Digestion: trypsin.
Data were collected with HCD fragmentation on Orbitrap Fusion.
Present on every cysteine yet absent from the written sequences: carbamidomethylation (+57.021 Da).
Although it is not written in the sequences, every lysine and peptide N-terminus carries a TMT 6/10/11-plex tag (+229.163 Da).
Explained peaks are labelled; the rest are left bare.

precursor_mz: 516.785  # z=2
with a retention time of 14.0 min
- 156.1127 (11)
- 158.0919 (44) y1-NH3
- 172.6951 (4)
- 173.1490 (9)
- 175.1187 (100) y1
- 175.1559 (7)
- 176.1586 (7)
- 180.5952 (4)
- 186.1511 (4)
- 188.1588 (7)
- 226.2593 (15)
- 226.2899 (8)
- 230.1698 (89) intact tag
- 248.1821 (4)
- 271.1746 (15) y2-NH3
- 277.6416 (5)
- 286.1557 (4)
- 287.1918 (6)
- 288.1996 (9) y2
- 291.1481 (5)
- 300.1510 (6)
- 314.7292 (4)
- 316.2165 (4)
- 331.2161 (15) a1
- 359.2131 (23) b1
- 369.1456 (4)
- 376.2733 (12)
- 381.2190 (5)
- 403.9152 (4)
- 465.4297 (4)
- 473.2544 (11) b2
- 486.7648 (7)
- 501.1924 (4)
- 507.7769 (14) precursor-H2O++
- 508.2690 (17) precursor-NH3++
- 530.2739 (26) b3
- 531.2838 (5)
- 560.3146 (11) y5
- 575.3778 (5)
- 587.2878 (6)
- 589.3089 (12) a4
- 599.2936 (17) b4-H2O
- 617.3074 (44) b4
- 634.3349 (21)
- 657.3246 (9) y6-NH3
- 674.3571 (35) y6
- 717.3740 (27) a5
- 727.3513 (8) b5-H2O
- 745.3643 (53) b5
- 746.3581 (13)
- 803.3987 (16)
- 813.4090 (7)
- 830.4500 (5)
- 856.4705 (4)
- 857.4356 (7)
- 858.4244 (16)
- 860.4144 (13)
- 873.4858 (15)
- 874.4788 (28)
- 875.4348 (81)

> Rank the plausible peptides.
ENGSQLR - very high, 99%

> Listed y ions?
y1, y2, y5 and y6.

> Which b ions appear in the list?
b1, b2, b3, b4 and b5.

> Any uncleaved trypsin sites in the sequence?
Count: 0.

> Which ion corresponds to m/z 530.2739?
The m/z 530.2739 peak is b3, meaning the first 3 residues (ENG), charge 1+.